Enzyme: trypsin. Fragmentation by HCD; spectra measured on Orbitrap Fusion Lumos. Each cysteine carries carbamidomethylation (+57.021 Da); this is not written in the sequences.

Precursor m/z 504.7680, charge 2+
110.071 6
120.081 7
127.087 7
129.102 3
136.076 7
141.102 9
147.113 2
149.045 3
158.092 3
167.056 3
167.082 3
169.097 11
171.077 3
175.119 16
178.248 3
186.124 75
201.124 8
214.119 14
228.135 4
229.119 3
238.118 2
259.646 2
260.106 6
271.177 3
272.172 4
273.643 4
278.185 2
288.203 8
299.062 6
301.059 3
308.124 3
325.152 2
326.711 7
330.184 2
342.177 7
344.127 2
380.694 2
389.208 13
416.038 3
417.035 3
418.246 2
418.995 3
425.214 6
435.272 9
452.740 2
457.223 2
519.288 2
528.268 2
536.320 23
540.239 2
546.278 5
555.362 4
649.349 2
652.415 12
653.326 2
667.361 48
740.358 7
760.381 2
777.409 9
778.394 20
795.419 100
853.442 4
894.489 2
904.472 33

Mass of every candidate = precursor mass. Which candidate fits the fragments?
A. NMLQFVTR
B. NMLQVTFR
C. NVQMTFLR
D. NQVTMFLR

Candidate C, NVQMTFLR.

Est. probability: 0.99
Interpreted peaks: 795.419 -> y6 | 186.124 -> a2 | 667.361 -> y5 | 536.320 -> y4 | 778.394 -> y6-NH3 | 175.119 -> y1 | 214.119 -> b2 | 389.208 -> y6-H2O++ | 777.409 -> y6-H2O | 435.272 -> y3 | 288.203 -> y2 | 342.177 -> b3 | 120.081 -> immonium F | 260.106 -> internal QM | 228.135 -> internal VQ | 271.177 -> y2-NH3 | 158.092 -> y1-NH3 | 418.246 -> y3-NH3 | 325.152 -> b3-NH3 | 649.349 -> y5-H2O | 519.288 -> y4-NH3 | 894.489 -> y7